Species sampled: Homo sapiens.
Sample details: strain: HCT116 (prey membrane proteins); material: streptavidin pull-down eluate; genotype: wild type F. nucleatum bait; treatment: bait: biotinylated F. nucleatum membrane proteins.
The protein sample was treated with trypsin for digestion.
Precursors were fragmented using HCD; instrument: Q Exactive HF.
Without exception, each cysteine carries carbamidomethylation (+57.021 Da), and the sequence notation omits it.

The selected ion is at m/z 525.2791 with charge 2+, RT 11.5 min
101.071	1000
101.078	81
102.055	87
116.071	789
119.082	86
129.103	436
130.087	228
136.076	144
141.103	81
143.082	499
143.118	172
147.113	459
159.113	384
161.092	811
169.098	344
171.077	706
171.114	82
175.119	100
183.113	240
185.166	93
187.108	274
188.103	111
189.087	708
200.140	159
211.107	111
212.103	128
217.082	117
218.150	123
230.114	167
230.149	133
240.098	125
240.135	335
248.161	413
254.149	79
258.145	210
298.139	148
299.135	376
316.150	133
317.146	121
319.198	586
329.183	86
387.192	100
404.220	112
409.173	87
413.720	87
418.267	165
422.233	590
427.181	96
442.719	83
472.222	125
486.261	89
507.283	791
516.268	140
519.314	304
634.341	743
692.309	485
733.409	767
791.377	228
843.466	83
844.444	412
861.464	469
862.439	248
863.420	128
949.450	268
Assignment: STQVDTVATK
Posterior probability: 99%
Modifications: none | Formula: C43H76N12O18 | Calculated mass: 1048.5401 Da | Precursor mass error: +3.4 ppm | Matched intensity: 59% | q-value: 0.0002 | Taxon: Homo sapiens | Specificity: one end was not made by the enzyme | Order taken from the database: S1-T2
Fragment assignments:
101.071,imm(Q)
129.103,y1-H2O
130.087,y1-NH3
143.118,int(VA-CO)
147.113,y1
161.092,a2
171.077,b2-H2O
171.114,int(VA)
189.087,b2
212.103,int(TQ-H2O)
217.082,int(DT)
230.114,int(TQ)
230.149,y2-H2O
248.161,y2
298.139,int(VDT-H2O)
299.135,b3-H2O
316.150,int(VDT)
317.146,b3
319.198,y3
329.183,int(TQV)
418.267,y4
422.233,y8-H2O++
516.268,parent-H2O++
519.314,y5
634.341,y6
733.409,y7
843.466,y8-H2O
844.444,y8-NH3
861.464,y8